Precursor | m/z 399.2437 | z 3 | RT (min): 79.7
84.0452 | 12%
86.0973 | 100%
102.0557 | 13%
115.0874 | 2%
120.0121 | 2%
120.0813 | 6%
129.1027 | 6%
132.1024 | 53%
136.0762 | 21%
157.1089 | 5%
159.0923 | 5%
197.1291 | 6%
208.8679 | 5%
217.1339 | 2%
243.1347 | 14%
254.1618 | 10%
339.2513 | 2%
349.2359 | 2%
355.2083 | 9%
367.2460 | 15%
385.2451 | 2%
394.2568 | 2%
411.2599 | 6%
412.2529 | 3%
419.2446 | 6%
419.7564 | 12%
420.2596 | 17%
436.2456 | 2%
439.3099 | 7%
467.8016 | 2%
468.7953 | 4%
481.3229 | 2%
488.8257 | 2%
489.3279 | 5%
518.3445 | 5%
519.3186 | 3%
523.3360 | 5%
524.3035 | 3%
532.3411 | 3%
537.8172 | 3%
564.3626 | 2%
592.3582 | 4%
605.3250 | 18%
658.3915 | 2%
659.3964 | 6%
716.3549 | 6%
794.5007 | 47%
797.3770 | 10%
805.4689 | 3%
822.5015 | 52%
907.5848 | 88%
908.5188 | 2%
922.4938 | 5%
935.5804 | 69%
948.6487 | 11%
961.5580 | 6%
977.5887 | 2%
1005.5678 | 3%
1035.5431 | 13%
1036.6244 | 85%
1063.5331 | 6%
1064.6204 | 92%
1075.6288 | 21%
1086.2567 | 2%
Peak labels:
- 84.0452: imm. E-H2O
- 86.0973: imm. L/I
- 102.0557: imm. E
- 132.1024: y(1)+
- 243.1347: y(2)-H2O+
- 254.1618: b(2)+
- 339.2513: a(3)+
- 349.2359: b(3)-H2O+
- 355.2083: b(6)++
- 367.2460: b(3)+
- 524.3035: b(9)-NH3++
- 794.5007: a(7)+
- 805.4689: b(7)-NH3+
- 822.5015: b(7)+
- 907.5848: a(8)+
- 935.5804: b(8)+
- 1036.6244: a(9)+
- 1064.6204: b(9)+
Candidate sequences:
  RPLREGILEL: near certain, 99%
Modifications: none
Formula: C53H94N16O15
Calculated mass: 1194.7085 Da
Mass error: +0.7 ppm
Cleavages seen: 6 of 9
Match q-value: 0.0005
Source protein: NFX1-type zinc finger-containing protein 1 (ZNFX1, Q9P2E3)
Organism: Homo sapiens
Order not fixed by the main ion series: R1-P2, R4-G6

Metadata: Origin (species): Homo sapiens. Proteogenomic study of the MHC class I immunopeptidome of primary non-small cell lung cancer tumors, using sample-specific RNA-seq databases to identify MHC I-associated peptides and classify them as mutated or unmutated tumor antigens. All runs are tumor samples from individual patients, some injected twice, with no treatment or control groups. Conditions of this sample: material: lung tumor tissue; clinical group: non-small cell lung carcinoma; extract: MHC class I immunoprecipitation (W6/32), eluted peptides. Was there a digestion step? No, the peptides were measured without protease treatment. Run on orbitrap.